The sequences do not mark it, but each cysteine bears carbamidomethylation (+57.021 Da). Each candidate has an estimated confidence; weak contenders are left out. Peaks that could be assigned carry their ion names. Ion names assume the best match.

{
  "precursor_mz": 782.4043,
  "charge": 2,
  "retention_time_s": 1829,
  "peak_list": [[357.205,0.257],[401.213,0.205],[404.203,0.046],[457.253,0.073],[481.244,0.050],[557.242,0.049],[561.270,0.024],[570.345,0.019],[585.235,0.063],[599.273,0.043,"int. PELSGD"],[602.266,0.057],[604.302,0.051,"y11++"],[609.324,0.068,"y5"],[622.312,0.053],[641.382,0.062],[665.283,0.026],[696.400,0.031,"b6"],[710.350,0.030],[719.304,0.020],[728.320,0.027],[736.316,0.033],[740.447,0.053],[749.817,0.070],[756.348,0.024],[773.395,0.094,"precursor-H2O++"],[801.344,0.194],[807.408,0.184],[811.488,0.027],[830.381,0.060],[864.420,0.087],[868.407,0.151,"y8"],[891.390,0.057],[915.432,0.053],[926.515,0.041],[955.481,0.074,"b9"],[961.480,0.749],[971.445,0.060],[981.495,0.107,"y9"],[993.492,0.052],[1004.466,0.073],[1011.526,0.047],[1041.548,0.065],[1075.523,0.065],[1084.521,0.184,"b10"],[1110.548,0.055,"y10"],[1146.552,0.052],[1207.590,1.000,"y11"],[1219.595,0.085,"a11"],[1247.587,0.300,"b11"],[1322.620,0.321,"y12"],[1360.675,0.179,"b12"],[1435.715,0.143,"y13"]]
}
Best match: KLDPELSGDEYIGK (confidence 0.99)
Modifications: none
Elemental formula: C69H110N16O25
Calculated monoisotopic mass: 1562.7828 Da
Precursor mass error: +7.2 ppm
Intensity explained: 48%
Neutral mass: 1562.794 Da
Stretches of unproven order: S7-D9, G13-K14

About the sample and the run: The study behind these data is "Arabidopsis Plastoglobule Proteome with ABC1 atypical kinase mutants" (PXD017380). The sample is from Arabidopsis thaliana. Sample details: strain: Col-0; time: 2.5 weeks growth; medium: soil, 16 hour photoperiod. The protein sample was treated with trypsin for digestion. Note that the instrument was Q Exactive.